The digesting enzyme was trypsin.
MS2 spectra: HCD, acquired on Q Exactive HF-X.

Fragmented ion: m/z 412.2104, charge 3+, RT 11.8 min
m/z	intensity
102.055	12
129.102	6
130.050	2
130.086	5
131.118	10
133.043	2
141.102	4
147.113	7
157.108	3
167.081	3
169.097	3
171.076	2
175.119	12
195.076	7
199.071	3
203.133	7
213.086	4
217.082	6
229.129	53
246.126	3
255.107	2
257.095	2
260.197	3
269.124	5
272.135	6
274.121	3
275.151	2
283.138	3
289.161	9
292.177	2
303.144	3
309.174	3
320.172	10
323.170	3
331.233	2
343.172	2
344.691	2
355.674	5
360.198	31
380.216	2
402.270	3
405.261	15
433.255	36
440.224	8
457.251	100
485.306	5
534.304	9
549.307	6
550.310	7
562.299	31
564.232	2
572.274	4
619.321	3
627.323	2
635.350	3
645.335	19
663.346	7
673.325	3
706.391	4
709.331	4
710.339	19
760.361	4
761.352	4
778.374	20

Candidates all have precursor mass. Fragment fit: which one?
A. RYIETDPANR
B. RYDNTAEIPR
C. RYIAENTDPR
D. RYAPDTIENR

Choose A, RYIETDPANR. A count of matched b and y ions gives 12 for A, 2 for B, 3 for C and 3 for D.

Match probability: 99%
Identified fragments: y1 +R = 175.119 | y2 +N = 289.161 | y3 +A = 360.198 | y4 +P = 457.251 | y4^2+ = 229.129 | y5 +D = 572.274 | y6 +T = 673.325 | b2 +RY = 320.172 | b3 +I = 433.255 | b4 +E = 562.299 | b5 +T = 663.346 | b6 +D = 778.374 | y1-18 = 157.108 | y2-17 = 272.135 | y3-17 = 343.172 | y4-17 = 440.224 | b2-17 = 303.144 | b5-18 = 645.335 | b5-18^2+ = 323.170 | b6-18 = 760.361 | b6-17 = 761.352 | a2 = 292.177 | a3 = 405.261 | a4 = 534.304 | a5 = 635.350 | PA-28 internal = 141.102 | PA internal = 169.097 | TD-18 internal = 199.071 | DP internal = 213.086 | TD internal = 217.082 | PAN internal = 283.138 | Imm-E = 102.055